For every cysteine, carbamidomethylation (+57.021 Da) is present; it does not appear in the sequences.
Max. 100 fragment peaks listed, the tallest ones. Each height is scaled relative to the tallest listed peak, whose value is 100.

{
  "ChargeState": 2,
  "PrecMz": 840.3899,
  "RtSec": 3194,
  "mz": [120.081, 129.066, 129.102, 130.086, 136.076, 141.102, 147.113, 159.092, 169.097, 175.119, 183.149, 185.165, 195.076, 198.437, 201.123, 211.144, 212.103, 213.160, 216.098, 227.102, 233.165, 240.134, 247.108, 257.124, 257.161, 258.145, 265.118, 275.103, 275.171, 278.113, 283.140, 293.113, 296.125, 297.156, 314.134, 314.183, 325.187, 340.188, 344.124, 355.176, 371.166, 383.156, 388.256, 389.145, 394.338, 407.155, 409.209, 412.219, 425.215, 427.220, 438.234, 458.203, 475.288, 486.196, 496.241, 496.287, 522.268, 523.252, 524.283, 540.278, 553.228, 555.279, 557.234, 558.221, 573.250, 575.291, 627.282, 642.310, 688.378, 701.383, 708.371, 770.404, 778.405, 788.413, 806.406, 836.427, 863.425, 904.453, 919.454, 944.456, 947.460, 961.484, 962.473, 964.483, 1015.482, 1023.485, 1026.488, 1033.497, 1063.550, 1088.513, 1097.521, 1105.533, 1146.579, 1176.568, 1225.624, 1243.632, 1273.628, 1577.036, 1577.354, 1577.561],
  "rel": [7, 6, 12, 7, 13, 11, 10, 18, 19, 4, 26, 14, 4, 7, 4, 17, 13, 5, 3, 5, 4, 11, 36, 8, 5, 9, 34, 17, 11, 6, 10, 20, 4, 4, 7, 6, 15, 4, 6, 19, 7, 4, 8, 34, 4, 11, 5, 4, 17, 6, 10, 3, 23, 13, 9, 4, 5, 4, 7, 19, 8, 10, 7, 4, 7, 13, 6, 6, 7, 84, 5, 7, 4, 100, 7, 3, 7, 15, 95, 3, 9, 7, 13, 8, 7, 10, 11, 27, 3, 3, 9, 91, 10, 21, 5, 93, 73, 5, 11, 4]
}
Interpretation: EYNPAWMSPESLQK - high, 99%
Modifications: none | Calculated mass: 1678.7661 Da | Backbone bonds with an ion: 11 of 13 | Protein: Protein kinase (A0A3Q0KIA3) | Organism: Schistosoma mansoni
Annotated peaks: 129.10 = y1-H2O; 130.09 = y1-NH3; 136.08 = immonium Y; 141.10 = internal PA-CO; 147.11 = y1; 159.09 = immonium W; 169.10 = internal PA; 201.12 = internal SL; 212.10 = internal NP; 227.10 = internal PE; 257.16 = y2-H2O; 258.15 = y2-NH3; 265.12 = a2; 275.10 = b2-H2O; 275.17 = y2; 278.11 = internal YN; 283.14 = internal NPA; 293.11 = b2; 296.13 = internal SPE-H2O; 314.13 = internal SPE; 355.18 = internal PAW; 388.26 = y3; 389.15 = b3-H2O; 407.16 = b3; 427.22 = internal PESL; 475.29 = y4; 486.20 = b4-H2O; 555.28 = internal PESLQ; 557.23 = b5-H2O; 558.22 = b5-NH3; 573.25 = internal PAWMS; 701.38 = y6; 770.40 = y7-H2O; 788.41 = y7; 919.45 = y8; 1088.51 = y9-NH3; 1105.53 = y9; 1176.57 = y10; 1273.63 = y11
Probable second peptide in the scan: VLPLNSQPAAGQVPIESELHGYAK/3 at m/z 840.12, with 213.16 = b2; 438.23 = y4; 575.29 = y5; 688.38 = y6; 904.45 = y8; 1033.50 = y9; 1146.58 = y10; 1243.63 = y11

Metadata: The sample was prepared from Schistosoma mansoni. Sample details: material: esophageal fragment; time: adult, 45 days after mouse infection. Peptides were produced with trypsin as the protease.